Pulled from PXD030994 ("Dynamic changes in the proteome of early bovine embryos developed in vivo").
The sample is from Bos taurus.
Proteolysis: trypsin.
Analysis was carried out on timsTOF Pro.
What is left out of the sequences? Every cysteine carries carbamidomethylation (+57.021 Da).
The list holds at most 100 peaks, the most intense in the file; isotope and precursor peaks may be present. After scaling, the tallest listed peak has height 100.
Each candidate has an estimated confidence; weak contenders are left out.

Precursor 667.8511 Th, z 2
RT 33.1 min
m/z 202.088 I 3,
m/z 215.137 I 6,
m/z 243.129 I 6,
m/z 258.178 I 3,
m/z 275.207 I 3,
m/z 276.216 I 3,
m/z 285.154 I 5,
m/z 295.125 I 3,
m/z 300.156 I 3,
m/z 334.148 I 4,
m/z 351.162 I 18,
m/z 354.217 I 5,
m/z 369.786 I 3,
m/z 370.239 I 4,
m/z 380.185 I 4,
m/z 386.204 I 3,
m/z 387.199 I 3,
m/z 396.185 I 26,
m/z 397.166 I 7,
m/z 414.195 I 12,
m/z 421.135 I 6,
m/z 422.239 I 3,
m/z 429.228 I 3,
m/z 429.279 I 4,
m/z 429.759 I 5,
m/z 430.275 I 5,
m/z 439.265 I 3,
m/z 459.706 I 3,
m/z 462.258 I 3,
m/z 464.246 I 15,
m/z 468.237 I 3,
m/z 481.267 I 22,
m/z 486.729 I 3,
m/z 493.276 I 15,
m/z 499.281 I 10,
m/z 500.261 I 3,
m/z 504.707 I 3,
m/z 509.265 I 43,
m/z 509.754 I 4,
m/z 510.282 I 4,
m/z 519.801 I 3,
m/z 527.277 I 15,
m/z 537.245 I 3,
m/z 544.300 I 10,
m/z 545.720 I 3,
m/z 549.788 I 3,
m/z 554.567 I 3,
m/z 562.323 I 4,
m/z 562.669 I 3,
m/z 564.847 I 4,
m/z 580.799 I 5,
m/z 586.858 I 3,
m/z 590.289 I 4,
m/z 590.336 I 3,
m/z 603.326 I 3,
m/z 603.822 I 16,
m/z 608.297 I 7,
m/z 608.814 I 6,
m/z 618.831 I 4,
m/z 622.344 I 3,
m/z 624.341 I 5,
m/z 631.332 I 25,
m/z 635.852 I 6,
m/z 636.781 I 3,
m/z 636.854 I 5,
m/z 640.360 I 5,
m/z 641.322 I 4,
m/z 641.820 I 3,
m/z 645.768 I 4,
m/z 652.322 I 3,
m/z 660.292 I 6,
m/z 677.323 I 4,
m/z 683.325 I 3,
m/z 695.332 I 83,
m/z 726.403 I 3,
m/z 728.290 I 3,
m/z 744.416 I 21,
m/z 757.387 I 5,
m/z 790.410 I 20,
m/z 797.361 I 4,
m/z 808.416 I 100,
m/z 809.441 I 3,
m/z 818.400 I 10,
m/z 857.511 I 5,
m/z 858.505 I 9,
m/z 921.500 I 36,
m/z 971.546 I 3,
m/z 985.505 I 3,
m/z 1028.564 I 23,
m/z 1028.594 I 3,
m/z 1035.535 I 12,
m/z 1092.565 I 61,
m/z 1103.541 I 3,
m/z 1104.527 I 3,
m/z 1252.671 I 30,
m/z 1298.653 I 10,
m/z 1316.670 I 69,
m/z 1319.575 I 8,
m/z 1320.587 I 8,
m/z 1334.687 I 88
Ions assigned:
- y2, 275.207
- y3, 422.239
- y4, 493.276
- y5, 608.297
- y6, 695.332
- y7, 808.416
- y8, 921.500
- y9, 1035.535
- y10, 1092.565
- y11++, 603.326
- b2, 243.129
- b3, 300.156
- b4, 414.195
- b5, 527.277
- b6, 640.360
- y2-NH3, 258.178
- y4-CH4SO, 429.279
- y5-H2O, 590.289
- y6-CH4SO, 631.332
- y6-H2O, 677.323
- y7-CH4SO, 744.416
- y7-H2O, 790.410
- y9-CH4SO, 971.546
- y10-CH4SO, 1028.564
- b4-H2O, 396.185
- b4-NH3, 397.166
- b5-H2O, 509.265
- b6-H2O, 622.344
- a2, 215.137
- a5, 499.281
- precursor-CH4SO++, 635.852
- precursor, 1334.687
- int IGN, 285.154
- int SDAM[+15.9949], 421.135
- int IISD, 429.228
Possible sequences:
  EIGNIISDAM[+15.9949]KK (high, 99%)
Modified residues: oxidation on M10; Formula: C56H99N15O20S; Calculated mass: 1333.6912 Da; Precursor mass error: -2.6 ppm; Explained intensity: 62%; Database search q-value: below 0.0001; Protein match: 60 kDa heat shock protein, mitochondrial (HSPD1, P31081); Location: 181-192; Protein's organism: Bos taurus; Observed mass: 1333.688 Da